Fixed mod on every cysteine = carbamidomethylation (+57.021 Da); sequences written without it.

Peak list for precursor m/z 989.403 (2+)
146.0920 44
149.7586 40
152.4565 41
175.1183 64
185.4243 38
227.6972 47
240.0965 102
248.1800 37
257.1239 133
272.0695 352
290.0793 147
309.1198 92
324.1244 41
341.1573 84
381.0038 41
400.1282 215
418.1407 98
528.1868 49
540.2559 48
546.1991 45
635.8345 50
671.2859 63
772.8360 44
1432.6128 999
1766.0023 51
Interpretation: ECQQPSCGGGVFMAQHAN 90%
Modifications: only the fixed ones | Elemental formula: C79H120N26O28S3 | Calculated monoisotopic mass: 1976.7928 Da | Explained intensity: 75% | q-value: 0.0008 | From protein: Ubiquitin-like protein 1-ribosomal protein eS31 fusion protein (rps-27A, P37165) | Position in protein: 114-131 | Peptide ends: one end was not made by the enzyme | Order taken from the database: E1-C2, P5-F12, A14-Q15, H16-N18
Interpreted peaks: 257.12 internal-QQ, 272.07 b2-H2O, 290.08 b2, 341.16 y3, 400.13 b3-H2O, 418.14 b3, 528.19 b4-H2O, 540.26 y5, 546.20 b4, 671.29 y6, 1432.61 y14

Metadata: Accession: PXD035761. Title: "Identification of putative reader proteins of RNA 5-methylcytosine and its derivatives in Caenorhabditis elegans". The sample was prepared from Caenorhabditis elegans. The sample: material: whole worm lysate, RNA bait pulldown; time: gravid adult; medium: NGM plates with E. coli HB101. Protease used: trypsin. Tandem mass spectra were obtained on Q Exactive. Processing: isotope clusters collapsed and converted to charge 1; other peaks left as measured.